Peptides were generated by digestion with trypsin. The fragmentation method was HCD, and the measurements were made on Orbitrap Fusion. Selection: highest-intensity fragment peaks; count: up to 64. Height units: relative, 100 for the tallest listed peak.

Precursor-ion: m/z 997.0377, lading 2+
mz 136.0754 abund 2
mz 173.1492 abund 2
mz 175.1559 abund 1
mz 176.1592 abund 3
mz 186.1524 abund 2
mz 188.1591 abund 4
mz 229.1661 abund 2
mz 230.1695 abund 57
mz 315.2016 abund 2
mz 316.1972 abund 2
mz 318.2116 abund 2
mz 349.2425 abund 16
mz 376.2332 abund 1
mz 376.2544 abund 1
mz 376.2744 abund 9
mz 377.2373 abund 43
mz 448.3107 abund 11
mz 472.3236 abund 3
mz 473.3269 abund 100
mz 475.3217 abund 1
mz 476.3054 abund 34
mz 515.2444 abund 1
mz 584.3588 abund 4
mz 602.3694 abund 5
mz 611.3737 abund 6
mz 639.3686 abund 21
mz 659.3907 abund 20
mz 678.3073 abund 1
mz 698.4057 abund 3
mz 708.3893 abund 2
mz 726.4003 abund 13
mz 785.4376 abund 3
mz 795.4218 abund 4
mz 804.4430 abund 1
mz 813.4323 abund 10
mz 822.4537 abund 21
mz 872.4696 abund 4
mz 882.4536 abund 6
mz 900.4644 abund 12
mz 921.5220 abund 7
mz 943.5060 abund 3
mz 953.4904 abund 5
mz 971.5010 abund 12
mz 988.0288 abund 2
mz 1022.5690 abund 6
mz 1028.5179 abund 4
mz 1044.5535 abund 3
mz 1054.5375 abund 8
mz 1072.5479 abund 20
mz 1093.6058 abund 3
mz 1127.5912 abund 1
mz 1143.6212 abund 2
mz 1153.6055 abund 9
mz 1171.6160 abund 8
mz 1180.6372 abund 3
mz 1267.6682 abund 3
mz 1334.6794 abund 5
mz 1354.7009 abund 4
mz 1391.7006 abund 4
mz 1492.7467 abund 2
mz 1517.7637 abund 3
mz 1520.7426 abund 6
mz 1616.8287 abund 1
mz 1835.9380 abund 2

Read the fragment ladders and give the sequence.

Given a precursor m/z of 997.0377 and a charge of 2+, the neutral mass equals 1992.061 Da.

Start at 19.018 (water plus a proton) and follow the y series from the C-terminus:
y1 376.2744: +357.2566 = K(+229.16)
y2 473.3269: +97.0525 = P
y3 602.3694: +129.0425 = E
y4 659.3907: +57.0213 = G
y5 822.4537: +163.0630 = Y
y6 921.5220: +99.0683 = V
y7 1022.5690: +101.0470 = T
y8 1093.6058: +71.0368 = A
y9 1180.6372: +87.0314 = S
y10 1267.6682: +87.0310 = S
y11 1354.7009: +87.0327 = S
y12 1517.7637: +163.0628 = Y
y13 1616.8287: +99.0650 = V
Gap between the last y ion and the whole peptide (MH+): 376.24 = F with the terminal +229.16

For the b series, read from the N-terminus and start from a proton (1.007):
b1 377.2373: +376.2300 = F with the terminal +229.16
b2 476.3054: +99.0681 = V
b3 639.3686: +163.0632 = Y
b4 726.4003: +87.0317 = S
b5 813.4323: +87.0320 = S
b6 900.4644: +87.0321 = S
b7 971.5010: +71.0366 = A
b8 1072.5479: +101.0469 = T
b9 1171.6160: +99.0681 = V
b10 1334.6794: +163.0634 = Y
b11 1391.7006: +57.0212 = G
b12 1520.7426: +129.0420 = E
How far from the last b ion to MH+ minus water? 454.31 = a gap that could be K(+229.16) + P

The matched sequence, (+229.16)-FVYSSSATVYGEPK(+229.16), has a theoretical mass of 1992.061 Da.

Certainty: near certain
Peak annotations: 136.0754 (Imm-Y), 230.1695 (cleaved tag), 349.2425 (a(1)), 376.2744 (y(1)), 377.2373 (b(1)), 448.3107 (a(2)), 473.3269 (y(2)), 476.3054 (b(2)), 584.3588 (y(3)-H2O), 602.3694 (y(3)), 611.3737 (a(3)), 639.3686 (b(3)), 659.3907 (y(4)), 698.4057 (a(4)), 708.3893 (b(4)-H2O), 726.4003 (b(4)), 785.4376 (a(5)), 795.4218 (b(5)-H2O), 804.4430 (y(5)-H2O), 813.4323 (b(5)), 822.4537 (y(5)), 872.4696 (a(6)), 882.4536 (b(6)-H2O), 900.4644 (b(6)), 921.5220 (y(6)), 943.5060 (a(7)), 953.4904 (b(7)-H2O), 971.5010 (b(7)), 988.0288 (p-H2O^2), 1022.5690 (y(7)), 1044.5535 (a(8)), 1054.5375 (b(8)-H2O), 1072.5479 (b(8)), 1093.6058 (y(8)), 1143.6212 (a(9)), 1153.6055 (b(9)-H2O), 1171.6160 (b(9)), 1180.6372 (y(9)), 1267.6682 (y(10)), 1334.6794 (b(10)), 1354.7009 (y(11)), 1391.7006 (b(11)), 1492.7467 (a(12)), 1517.7637 (y(12)), 1520.7426 (b(12)), 1616.8287 (y(13))